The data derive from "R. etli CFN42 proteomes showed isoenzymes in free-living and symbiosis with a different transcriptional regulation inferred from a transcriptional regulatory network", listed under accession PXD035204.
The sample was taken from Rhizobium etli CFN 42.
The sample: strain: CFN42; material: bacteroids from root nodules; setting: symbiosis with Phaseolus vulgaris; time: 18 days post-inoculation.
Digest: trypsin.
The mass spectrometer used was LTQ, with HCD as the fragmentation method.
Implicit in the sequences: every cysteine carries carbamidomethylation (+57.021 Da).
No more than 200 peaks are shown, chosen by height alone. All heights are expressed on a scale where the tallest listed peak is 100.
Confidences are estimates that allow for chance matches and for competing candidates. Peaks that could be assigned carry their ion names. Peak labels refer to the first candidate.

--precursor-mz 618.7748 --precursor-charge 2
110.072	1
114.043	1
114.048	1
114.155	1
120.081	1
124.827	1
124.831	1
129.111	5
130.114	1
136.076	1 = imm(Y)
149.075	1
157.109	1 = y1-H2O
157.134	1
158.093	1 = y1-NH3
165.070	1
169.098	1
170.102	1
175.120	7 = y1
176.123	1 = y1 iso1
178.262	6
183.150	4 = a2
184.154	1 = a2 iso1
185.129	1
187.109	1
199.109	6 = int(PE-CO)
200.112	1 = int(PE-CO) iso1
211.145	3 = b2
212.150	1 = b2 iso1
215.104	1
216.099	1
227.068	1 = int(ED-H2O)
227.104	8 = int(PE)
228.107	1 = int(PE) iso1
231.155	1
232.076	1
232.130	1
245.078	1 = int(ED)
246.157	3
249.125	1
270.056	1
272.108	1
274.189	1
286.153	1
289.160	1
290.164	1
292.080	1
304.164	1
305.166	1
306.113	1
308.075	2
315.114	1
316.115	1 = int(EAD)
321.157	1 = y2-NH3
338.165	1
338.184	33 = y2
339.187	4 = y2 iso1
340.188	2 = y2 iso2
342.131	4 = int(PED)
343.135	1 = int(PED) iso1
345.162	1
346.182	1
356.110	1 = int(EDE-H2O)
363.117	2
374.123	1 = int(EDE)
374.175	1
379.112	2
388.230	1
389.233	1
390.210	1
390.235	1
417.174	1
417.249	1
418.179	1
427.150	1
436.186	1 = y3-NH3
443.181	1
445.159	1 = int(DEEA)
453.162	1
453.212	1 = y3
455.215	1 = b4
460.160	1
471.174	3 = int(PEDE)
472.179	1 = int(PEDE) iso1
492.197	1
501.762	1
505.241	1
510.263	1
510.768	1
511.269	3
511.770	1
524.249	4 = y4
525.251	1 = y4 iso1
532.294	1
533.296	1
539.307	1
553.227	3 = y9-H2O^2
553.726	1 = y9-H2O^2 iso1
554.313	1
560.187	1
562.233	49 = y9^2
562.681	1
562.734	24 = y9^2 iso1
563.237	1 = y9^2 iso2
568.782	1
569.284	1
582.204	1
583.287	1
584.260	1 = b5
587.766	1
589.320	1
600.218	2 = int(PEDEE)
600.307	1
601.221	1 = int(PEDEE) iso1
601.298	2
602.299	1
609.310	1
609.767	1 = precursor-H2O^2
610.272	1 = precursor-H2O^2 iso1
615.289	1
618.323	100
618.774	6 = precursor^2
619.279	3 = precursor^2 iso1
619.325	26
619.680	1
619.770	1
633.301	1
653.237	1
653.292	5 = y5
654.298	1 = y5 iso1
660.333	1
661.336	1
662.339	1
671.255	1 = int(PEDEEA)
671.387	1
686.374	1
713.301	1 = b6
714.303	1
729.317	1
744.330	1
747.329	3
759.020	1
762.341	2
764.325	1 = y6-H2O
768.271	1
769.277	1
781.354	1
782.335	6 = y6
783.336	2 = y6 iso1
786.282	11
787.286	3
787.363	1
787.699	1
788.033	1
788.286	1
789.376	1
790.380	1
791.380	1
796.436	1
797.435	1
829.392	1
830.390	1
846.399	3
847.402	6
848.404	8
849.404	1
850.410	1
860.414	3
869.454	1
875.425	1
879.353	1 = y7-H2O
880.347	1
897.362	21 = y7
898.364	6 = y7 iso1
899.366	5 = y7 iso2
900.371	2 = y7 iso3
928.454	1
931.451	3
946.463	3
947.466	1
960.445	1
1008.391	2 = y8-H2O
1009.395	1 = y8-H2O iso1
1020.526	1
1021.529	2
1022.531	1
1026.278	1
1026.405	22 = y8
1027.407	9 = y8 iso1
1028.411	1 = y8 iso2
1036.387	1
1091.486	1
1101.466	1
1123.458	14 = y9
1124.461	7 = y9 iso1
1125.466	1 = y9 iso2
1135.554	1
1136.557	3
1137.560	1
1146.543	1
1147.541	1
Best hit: IPEDEEADYR (high, 99%)
PTMs: none; Monoisotopic mass: 1235.5306 Da; Intensity explained: 53%; Cleavages seen: 9 of 9; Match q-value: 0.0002; Source protein: Glutamine-dependent NAD(+) synthetase (nadE, Q2K7N5); Residues: 268-277; Protein's organism: Rhizobium etli